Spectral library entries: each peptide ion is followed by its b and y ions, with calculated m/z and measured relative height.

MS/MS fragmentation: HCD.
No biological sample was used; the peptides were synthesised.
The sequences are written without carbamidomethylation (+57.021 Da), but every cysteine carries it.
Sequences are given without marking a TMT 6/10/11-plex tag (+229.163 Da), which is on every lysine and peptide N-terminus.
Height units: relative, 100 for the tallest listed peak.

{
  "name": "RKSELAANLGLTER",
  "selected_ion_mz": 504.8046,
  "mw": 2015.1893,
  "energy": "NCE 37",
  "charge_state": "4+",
  "mz": [664.9062, 575.3148, 443.6065, 607.8847, 405.2092, 572.3661, 518.2933, 175.1190, 405.5922, 381.9132, 480.3055, 536.8476, 688.3988, 749.9589, 320.5395, 304.1616, 358.2342, 802.4418, 481.3012, 721.4482, 259.6503, 873.4789],
  "intensity": [100, 72, 38, 38, 35, 34, 21, 17, 15, 14, 12, 11, 11, 11, 9, 6, 5, 5, 4, 3, 1, 1],
  "label": ["b8^2", "y5", "b8^3", "b7^2", "y3", "b6^2", "y4", "y1", "b7^3", "b6^3", "b4^2", "b5^2", "y6", "b10^2", "b4^3", "y2", "b5^3", "y7", "b9^3", "b9^2", "y4^2", "y8"]
}

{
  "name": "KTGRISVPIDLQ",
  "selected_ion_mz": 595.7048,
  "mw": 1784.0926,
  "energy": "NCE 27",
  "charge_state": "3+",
  "mz": [763.4769, 820.0190, 147.0764, 260.1605, 705.9635, 600.8951, 585.3243, 375.1874],
  "intensity": [100, 68, 63, 24, 24, 18, 8, 3],
  "label": ["b10^2", "b11^2", "y1", "y2", "b9^2", "b7^2", "y5", "y3"]
}

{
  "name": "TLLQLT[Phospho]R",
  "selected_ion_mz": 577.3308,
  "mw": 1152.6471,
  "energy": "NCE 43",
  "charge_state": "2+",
  "mz": [444.3019, 557.3860, 685.4446, 331.2179, 175.1190, 798.5287],
  "intensity": [100, 90, 59, 54, 46, 7],
  "label": ["b2", "b3", "b4", "b1", "y1", "b5"]
}

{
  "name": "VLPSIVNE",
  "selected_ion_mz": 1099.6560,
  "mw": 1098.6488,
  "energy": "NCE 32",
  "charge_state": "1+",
  "mz": [442.3227, 329.2386, 626.4075, 739.4915, 838.5599, 658.3406, 952.6029, 771.4247, 262.1034, 361.1718],
  "intensity": [100, 67, 32, 31, 20, 15, 11, 8, 3, 3],
  "label": ["b2", "b1", "b4", "b5", "b6", "y6", "b7", "y7", "y2", "y3"]
}

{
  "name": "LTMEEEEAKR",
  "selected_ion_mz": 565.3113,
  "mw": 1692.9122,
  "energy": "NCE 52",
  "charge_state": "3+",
  "mz": [175.1190, 444.3019, 343.2543, 704.3850, 575.3424, 833.4276, 302.2106, 431.2532, 366.7319, 962.4702, 495.7745, 603.4139, 732.4565, 861.4991],
  "intensity": [100, 85, 71, 40, 32, 19, 8, 7, 6, 6, 4, 4, 4, 3],
  "label": ["y1", "b2", "b1", "b4", "b3", "b5", "y3^2", "y5^2", "y4^2", "b6", "y6^2", "y3", "y4", "y5"]
}

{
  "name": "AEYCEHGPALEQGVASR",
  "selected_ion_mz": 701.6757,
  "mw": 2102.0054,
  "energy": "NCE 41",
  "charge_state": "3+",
  "mz": [593.3132, 753.3439, 430.2499, 175.1190, 882.3865, 1027.5531, 1084.5746, 301.2073, 746.3792, 617.3365, 510.2263, 538.7371, 930.5003, 859.4632, 489.2780, 622.7820, 1019.4454, 587.2634, 333.1881, 432.2565, 611.3204, 262.1510],
  "intensity": [100, 91, 89, 84, 82, 73, 66, 56, 56, 55, 49, 42, 36, 34, 31, 23, 14, 13, 12, 11, 11, 9],
  "label": ["b3", "b4", "b2", "y1", "b5", "y10", "y11", "b1", "y7", "y6", "b6^2", "b7^2", "y9", "y8", "y5", "b9^2", "b6", "b8^2", "y3", "y4", "y12^2", "y2"]
}

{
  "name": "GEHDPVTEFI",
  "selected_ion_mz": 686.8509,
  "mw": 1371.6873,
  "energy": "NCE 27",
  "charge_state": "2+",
  "mz": [547.7694, 621.3036, 668.3201, 432.7243, 279.1703, 864.4413, 483.2481, 383.1901, 1094.5316, 705.3818, 553.2932, 965.4890, 509.2606, 132.1019, 408.2129, 765.3729],
  "intensity": [100, 48, 29, 24, 19, 18, 14, 9, 8, 7, 5, 5, 4, 2, 1, 1],
  "label": ["b8^2", "b9^2", "b4", "b6^2", "y2", "b6", "b7^2", "b5^2", "b8", "y6", "b3", "b7", "y4", "y1", "y3", "b5"]
}